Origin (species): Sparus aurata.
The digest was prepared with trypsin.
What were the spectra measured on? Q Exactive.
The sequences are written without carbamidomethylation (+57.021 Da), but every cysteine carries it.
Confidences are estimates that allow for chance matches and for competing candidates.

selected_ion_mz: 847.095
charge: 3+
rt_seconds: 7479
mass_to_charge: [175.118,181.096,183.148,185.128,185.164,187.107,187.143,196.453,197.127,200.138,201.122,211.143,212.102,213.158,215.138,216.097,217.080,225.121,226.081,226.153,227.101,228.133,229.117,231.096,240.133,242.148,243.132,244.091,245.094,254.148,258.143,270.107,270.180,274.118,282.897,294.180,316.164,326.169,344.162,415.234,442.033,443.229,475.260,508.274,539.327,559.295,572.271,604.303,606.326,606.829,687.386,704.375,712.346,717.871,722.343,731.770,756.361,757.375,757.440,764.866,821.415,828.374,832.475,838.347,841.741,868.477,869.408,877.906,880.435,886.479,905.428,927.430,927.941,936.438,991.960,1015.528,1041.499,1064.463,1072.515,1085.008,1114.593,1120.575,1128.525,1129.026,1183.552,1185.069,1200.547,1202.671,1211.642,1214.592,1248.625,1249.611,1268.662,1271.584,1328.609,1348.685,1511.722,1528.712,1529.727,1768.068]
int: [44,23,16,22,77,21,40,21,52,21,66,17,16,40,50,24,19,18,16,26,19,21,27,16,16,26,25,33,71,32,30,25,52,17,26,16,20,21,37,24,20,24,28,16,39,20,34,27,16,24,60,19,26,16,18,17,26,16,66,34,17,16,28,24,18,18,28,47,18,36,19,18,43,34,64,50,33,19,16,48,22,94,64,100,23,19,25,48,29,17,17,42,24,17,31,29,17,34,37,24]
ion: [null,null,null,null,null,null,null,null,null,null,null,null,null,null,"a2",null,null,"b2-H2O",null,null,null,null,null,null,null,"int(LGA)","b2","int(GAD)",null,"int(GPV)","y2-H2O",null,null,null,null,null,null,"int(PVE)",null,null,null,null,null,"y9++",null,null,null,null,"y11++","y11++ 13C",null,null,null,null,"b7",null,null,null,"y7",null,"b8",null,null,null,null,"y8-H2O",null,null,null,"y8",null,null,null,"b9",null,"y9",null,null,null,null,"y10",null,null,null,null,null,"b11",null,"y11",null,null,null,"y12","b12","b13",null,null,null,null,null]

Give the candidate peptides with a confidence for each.
ELGADHVVDYTAGPVEEPLSALEK (0.90)

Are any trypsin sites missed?
There are none.